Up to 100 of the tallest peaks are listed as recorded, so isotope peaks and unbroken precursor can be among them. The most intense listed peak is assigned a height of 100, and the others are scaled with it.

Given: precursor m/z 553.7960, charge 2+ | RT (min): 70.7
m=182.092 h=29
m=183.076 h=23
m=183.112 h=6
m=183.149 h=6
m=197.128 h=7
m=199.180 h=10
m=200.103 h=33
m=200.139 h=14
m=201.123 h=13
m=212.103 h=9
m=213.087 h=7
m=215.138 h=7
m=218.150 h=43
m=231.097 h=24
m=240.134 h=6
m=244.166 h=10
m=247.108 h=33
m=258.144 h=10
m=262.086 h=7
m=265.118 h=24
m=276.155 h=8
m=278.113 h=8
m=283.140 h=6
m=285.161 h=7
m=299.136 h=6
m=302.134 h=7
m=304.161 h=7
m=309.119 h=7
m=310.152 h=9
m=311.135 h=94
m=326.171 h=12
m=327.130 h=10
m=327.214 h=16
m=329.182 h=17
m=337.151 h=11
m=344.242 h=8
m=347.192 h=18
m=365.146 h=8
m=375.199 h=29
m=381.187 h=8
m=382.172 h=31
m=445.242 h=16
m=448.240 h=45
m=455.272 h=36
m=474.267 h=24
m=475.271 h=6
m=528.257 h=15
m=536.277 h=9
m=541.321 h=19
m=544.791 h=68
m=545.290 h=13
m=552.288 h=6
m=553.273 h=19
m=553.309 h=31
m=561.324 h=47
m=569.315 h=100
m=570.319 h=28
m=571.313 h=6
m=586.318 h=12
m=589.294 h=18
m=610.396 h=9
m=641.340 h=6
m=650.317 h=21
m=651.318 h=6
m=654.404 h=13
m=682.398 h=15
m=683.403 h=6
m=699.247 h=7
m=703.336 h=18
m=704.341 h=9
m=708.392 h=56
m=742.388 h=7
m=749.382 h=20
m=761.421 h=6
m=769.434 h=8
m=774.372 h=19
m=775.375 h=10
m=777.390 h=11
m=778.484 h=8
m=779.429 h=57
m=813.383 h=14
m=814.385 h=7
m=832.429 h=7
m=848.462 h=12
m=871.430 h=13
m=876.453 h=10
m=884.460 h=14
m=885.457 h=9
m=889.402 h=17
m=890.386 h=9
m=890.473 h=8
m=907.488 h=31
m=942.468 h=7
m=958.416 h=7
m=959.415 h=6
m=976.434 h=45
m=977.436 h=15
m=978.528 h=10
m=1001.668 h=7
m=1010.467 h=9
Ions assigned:
y2+ +AK 218.150
y3+ +E 347.192
y4+ +T 448.240
y5+ +L 561.324
y6+ +F 708.392
y7+ +A 779.429
y8+ +Q 907.488
y9+ +A 978.528
b2+ +QA 200.103
y2-H2O+ 200.139
y2-NH3+ 201.123
y3-H2O+ 329.182
y7-H2O+ 761.421
y8-H2O++ 445.242
b2-H2O+ 182.092
b2-NH3+ 183.076
b3-H2O+ 310.152
b3-NH3+ 311.135
b4-H2O+ 381.187
b4-NH3+ 382.172
b5-H2O+ 528.257
b6-H2O+ 641.340
b7-H2O+ 742.388
b8-H2O+ 871.430
b9-H2O+ 942.468
p-H2O++ 544.791
int. LT-H2O 197.128
int. TE-H2O 213.087
int. LT 215.138
int. TE 231.097
int. TEA 302.134
p-H2O++ 13C 545.290
Top candidate: QAQAFLTEAK
Estimated probability: 0.99
Next best: n/a
Modified residues: none; Molecular formula: C49H79N13O16; Theoretical neutral mass: 1105.5768 Da; Error: +0.6 ppm; Intensity explained: 45%; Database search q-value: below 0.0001; From protein: Peptidyl-prolyl cis-trans isomerase, PpiC-type (CT0203, Q8KFW7); Location: 472-481; Order taken from the database: A9-K10

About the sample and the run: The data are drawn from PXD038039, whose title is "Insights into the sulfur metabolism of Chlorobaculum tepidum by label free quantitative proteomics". The sample under study is from Chlorobaculum tepidum TLS. Experimental condition: material: whole cell lysate; time: 40 hours post incubation. enzyme=trypsin. Acquired with HCD fragmentation.